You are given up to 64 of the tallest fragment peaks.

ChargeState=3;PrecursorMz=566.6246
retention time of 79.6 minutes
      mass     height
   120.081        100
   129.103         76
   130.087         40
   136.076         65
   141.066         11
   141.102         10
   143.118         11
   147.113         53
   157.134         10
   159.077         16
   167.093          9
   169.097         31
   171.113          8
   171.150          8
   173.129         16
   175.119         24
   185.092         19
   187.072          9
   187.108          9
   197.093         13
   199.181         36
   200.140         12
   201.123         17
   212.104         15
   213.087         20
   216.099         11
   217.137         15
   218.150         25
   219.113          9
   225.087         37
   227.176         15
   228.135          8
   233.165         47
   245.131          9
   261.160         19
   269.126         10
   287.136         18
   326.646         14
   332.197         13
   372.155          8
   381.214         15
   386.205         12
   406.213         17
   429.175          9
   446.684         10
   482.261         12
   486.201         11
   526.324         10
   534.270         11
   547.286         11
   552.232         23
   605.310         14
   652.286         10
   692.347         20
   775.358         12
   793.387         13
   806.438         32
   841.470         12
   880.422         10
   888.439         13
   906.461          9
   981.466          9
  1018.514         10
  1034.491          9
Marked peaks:
mz,ion
147.11,y(1)
406.21,y(3)
534.27,y(4)
605.31,y(5)
692.35,y(6)
793.39,y(7)
880.42,y(8)
981.47,y(9)
261.16,b(2)
332.20,b(3)
547.29,b(5)
129.10,y(1)-18
130.09,y(1)-17
1034.49,y(10)-18
888.44,b(9)-17
233.17,a(2)
269.13,internal ASQ-18
287.14,internal ASQ
386.21,internal ASQV
120.08,F immonium
Match: LFASQVATSTSAQC(+57.02)VK
Confidence: firm
PTMs: carbamidomethylation on C14; Chemical formula: C72H120N20O25S; Theoretical neutral mass: 1696.8454 Da; Matched intensity: 43%; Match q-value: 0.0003; From protein: Short/branched chain specific acyl-CoA dehydrogenase, mitochondrial (acdh-1, H2KZG6); Protein positions: 363-378; Taxon: Caenorhabditis elegans; Order taken from the database: L1-F2, S4-Q5, V6-A7, C14-V15

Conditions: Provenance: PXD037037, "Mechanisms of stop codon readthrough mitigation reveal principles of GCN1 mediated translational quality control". Organisms in this study: Caenorhabditis elegans and Homo sapiens. Digestion was done with trypsin. Instrument and fragmentation method: Q Exactive HF, HCD.